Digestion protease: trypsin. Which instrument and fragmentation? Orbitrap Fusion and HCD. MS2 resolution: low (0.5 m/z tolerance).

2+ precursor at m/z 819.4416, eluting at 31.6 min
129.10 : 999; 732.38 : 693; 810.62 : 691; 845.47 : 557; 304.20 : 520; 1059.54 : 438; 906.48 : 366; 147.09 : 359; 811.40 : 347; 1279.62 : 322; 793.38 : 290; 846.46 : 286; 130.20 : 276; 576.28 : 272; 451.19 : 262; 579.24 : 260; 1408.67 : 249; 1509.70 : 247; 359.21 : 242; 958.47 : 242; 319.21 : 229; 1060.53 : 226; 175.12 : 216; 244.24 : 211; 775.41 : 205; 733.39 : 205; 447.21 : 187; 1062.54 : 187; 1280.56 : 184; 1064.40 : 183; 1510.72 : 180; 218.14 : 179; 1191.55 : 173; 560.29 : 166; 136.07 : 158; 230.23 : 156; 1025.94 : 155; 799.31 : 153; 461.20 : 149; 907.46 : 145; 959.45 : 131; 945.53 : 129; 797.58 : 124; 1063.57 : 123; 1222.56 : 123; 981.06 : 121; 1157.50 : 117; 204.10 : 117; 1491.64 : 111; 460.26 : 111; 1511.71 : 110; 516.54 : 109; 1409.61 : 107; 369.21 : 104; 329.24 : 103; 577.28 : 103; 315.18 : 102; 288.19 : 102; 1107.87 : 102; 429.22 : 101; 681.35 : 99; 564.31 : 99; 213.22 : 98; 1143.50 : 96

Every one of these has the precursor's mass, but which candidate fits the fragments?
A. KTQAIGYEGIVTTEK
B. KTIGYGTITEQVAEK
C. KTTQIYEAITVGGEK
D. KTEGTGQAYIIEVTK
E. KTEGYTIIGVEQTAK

Option: E; peptide: KTEGYTIIGVEQTAK.

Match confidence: 99%
Interpreted peaks:
129.10 y1-H2O
136.07 imm. Y
147.09 y1
213.22 b2-NH3
218.14 y2
230.23 b2
319.21 y3
359.21 b3
429.22 y4-H2O
447.21 y4
576.28 y5
577.28 y5 isotope
579.24 b5
732.38 y7
733.39 y7 isotope
775.41 b7-H2O
793.38 b7
810.62 parent-H2O^2
845.47 y8
846.46 y8 isotope
906.48 b8
907.46 b8 isotope
945.53 b9-H2O
958.47 y9
959.45 y9 isotope
1059.54 y10
1060.53 y10 isotope
1062.54 b10
1063.57 b10 isotope
1191.55 b11
1222.56 y11
1279.62 y12
1280.56 y12 isotope
1408.67 y13
1409.61 y13 isotope
1509.70 y14
1510.72 y14 isotope